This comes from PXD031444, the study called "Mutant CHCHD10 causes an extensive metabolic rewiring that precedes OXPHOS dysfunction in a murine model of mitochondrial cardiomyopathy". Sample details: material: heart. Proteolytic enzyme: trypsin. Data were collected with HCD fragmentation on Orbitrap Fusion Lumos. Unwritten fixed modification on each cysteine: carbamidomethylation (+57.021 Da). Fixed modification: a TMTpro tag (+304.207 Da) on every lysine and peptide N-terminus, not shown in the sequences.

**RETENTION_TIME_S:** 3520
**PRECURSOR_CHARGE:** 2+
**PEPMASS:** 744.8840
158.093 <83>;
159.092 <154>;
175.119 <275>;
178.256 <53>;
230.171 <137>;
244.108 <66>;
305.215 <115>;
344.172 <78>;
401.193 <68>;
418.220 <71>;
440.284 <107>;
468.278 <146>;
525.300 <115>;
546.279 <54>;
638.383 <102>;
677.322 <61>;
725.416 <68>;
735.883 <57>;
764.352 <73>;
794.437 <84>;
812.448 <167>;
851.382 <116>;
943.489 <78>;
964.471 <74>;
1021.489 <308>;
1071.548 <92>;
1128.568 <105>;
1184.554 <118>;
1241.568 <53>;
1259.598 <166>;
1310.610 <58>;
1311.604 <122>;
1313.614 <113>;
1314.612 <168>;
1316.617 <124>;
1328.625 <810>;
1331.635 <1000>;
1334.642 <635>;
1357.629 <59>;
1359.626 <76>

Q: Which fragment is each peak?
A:
mz,ion
175.12,y1 +R
418.22,y3 +GW
546.28,y4 +Q
677.32,y5 +M
764.35,y6 +S
851.38,y7 +S
964.47,y8 +L
1021.49,y9 +G
468.28,b1 +Y
525.30,b2 +G
638.38,b3 +L
725.42,b4 +S
812.45,b5 +S
943.49,b6 +M
1071.55,b7 +Q
1128.57,b8 +G
158.09,y1-NH3
344.17,y2-NH3
401.19,y3-NH3
794.44,b5-H2O
440.28,a1
735.88,precursor-H2O^2+
159.09,W immonium
305.22,cleaved tag

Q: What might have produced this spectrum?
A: YGLSSMQGWR - 99%